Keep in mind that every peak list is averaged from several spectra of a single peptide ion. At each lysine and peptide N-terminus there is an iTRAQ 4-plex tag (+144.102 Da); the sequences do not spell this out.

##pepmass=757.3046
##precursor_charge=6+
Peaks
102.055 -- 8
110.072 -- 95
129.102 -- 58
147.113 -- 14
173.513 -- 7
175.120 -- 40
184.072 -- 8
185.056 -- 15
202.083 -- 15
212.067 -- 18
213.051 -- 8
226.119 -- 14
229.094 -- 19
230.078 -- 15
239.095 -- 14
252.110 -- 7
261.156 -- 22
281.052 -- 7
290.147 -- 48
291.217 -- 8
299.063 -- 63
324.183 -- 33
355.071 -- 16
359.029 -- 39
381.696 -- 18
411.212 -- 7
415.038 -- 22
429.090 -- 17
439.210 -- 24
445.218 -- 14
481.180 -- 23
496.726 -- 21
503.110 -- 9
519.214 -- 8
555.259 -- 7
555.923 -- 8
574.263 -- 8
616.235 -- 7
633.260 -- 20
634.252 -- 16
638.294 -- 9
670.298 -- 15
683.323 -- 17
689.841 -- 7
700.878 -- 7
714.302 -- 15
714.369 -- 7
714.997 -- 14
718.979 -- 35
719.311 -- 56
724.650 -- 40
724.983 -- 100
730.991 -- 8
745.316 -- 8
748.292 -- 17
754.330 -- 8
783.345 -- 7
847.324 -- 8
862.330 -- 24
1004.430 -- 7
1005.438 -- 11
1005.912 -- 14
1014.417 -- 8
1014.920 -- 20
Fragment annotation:
175.120  y1
290.147  y2
519.214  y4
633.260  y5
748.292  y6
862.330  y7
324.183  b3(2+)
381.696  b4(2+)
439.210  b5(2+)
496.726  b6(2+)
689.841  b8(2+)
555.923  b11(3+)
1004.430  b14(2+)
616.235  y5-NH3
481.180  internal NNDH
110.072  imm(H)
634.252  y5 isotope
Ranking:
1. DKDDDDNKGDDNNNNDHNNDHNNDHNNDNDNNDDR, probable
Formula: C162[13C]9H252N63[15N]3O81 | Calculated mass: 4537.7842 Da | Explained intensity: 33% | Cleavages seen: 13 of 34 | Order not fixed by the main ion series: D1-D3, N7-K8, G9-D11, N15-D28, N32-D33

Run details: Source species: Plasmodium falciparum. Precursors were fragmented using HCD.